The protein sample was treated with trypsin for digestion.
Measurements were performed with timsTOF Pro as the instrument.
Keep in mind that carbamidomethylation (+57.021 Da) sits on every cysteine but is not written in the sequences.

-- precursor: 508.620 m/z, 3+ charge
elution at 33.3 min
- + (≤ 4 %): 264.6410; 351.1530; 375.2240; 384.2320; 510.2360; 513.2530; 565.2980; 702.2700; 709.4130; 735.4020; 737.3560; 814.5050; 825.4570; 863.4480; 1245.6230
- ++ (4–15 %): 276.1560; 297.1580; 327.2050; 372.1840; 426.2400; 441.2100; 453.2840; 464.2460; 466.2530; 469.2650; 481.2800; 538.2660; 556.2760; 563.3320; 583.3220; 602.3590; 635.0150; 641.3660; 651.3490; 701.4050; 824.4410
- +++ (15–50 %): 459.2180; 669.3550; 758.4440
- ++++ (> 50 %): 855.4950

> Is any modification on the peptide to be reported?
Modifications to report: none.

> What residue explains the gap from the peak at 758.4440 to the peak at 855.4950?
Observed 97.0510, residue mass 97.0528, matched to proline (P).

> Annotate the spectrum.
276.16 = y2; 297.16 = b3-H2O; 327.21 = int VNI; 372.18 = b4; 375.22 = y3; 441.21 = b5-H2O; 459.22 = b5; 481.28 = int PGVNI; 538.27 = b6-H2O; 556.28 = b6; 602.36 = y5; 641.37 = a7; 651.35 = b7-H2O; 669.36 = b7; 758.44 = y7; 855.50 = y8

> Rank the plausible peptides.
DKAGSPLPGVNIVEK (99%)

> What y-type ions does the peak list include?
y2, y3, y5, y7 and y8.